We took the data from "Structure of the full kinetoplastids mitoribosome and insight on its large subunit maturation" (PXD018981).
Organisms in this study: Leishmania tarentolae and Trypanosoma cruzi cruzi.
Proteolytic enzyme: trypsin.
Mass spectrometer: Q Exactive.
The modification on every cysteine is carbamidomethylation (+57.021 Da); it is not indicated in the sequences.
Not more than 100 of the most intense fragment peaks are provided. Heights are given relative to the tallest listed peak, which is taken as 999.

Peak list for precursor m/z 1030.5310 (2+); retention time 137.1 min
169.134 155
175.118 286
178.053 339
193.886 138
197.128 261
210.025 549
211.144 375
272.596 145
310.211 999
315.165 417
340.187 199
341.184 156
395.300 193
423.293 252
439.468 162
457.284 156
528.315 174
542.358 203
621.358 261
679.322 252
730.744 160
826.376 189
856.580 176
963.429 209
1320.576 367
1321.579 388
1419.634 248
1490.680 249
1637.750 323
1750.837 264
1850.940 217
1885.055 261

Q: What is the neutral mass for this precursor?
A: By the relation M = (m/z − 1.00728) × 2, M is 2059.047 Da.

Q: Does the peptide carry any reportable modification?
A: Negative.

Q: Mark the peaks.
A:
169.134  internal-PV-CO
175.118  y1
197.128  internal-PV
211.144  b2
310.211  b3
395.300  a4
423.293  b4
457.284  internal-PVIF
528.315  internal-PVIFA
679.322  y7
826.376  y8
963.429  y9
1320.576  y12
1321.579  y12 M+1
1419.634  y13
1490.680  y14
1637.750  y15
1750.837  y16

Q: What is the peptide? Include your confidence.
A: LPVIFAVENNHFGMGTSAR (90%)

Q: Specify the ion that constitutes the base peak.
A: The ion b3 gives the peak at m/z 310.211; it corresponds to the first 3 residues (LPV), charge 1+.

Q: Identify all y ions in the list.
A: y1, y7, y8, y9, y12, y13, y14, y15 and y16.